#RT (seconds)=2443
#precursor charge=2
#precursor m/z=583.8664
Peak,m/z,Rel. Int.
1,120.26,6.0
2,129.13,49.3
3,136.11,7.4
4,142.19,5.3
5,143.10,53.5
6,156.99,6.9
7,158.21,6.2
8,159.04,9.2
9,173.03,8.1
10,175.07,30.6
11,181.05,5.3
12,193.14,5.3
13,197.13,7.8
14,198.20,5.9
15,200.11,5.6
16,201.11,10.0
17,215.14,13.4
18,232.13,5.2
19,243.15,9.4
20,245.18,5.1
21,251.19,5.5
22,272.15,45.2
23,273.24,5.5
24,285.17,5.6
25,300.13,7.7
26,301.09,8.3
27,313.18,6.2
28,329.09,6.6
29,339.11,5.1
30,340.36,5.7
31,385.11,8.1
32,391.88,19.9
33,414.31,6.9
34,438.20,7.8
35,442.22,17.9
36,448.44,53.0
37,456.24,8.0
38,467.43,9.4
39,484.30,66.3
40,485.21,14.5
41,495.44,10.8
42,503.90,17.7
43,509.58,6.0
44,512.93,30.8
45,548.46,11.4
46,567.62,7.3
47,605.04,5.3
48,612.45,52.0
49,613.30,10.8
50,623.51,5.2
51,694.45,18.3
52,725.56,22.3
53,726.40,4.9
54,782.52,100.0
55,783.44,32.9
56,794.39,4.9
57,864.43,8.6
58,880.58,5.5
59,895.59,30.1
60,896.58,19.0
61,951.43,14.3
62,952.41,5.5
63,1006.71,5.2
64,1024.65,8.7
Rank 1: AAELGLKPLVR
Conf.: very strong, 99%
PTMs: none | Molecular formula: C53H95N15O14 | Calculated mass: 1165.7183 Da | Share of listed intensity explained: 66% | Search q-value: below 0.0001 | Order not fixed by the main ion series: P8-V10
Peak assignments: 175.07 = y1 | 484.30 = y4 | 612.45 = y5 | 725.56 = y6 | 782.52 = y7 | 391.88 = y7^2 | 895.59 = y8 | 448.44 = y8^2 | 1024.65 = y9 | 512.93 = y9^2 | 548.46 = y10^2 | 143.10 = b2 | 272.15 = b3 | 385.11 = b4 | 442.22 = b5 | 1006.71 = y9-H2O | 503.90 = y9-H2O^2 | 414.31 = a5 | 485.21 = y4 iso1 | 613.30 = y5 iso1 | 726.40 = y6 iso1 | 783.44 = y7 iso1 | 896.58 = y8 iso1

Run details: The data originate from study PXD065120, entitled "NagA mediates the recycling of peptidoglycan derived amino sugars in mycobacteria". Biological source: Mycolicibacterium smegmatis. The peptides come from proteins digested with trypsin. Tandem mass spectra were obtained on Orbitrap Fusion. Fragment m/z values are accurate only to about 0.5.